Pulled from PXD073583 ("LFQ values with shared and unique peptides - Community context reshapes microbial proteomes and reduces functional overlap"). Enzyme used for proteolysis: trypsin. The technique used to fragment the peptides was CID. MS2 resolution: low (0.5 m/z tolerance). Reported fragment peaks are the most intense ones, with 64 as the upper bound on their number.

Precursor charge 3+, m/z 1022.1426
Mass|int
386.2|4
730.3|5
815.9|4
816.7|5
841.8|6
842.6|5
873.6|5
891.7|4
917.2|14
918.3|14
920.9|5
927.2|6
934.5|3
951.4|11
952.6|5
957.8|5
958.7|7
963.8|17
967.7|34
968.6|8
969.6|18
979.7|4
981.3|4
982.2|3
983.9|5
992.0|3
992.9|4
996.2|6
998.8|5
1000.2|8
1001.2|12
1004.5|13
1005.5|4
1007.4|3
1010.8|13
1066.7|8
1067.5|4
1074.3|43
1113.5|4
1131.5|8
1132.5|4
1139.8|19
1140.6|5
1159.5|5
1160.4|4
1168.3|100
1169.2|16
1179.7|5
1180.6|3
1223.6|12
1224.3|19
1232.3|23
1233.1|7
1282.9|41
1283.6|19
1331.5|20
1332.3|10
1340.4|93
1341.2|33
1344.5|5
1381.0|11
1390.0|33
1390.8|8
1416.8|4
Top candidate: ASQVDTQGMNVTSDSQHVIDEGNEYLVK (90%)
PTMs: none
Elemental formula: C127H202N36O50S
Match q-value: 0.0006
Source protein: 5-bromo-4-chloroindolyl phosphate hydrolysis protein (SAMN02745229_02828, A0A1M5ZYD5)
Position in protein: 240-267
Protein's organism: Butyrivibrio fibrisolvens
Measured neutral mass: 3063.406 Da
Peaks accounted for: b4 (386.2); b7 (730.3); y15 2+ (873.6); y16 2+ (917.2); y8 (951.4); y17 2+ (967.7); y26 3+ (969.6); b19 2+ (1000.2); a10 (1004.5); y19 2+ (1074.3); b11 (1131.5); b11 isotope (1132.5); y20 2+ (1139.8); y21 2+ (1168.3); y10 (1179.7); y10 isotope (1180.6); y22-NH3 2+ or y22-H2O 2+ (1223.6); b12 or y22 2+ (1232.3); y23 2+ (1282.9); y24-NH3 2+ or y24-H2O 2+ (1331.5); y24 2+ (1340.4); y25-H2O 2+ or y25-NH3 2+ (1381.0); y25 2+ (1390.0)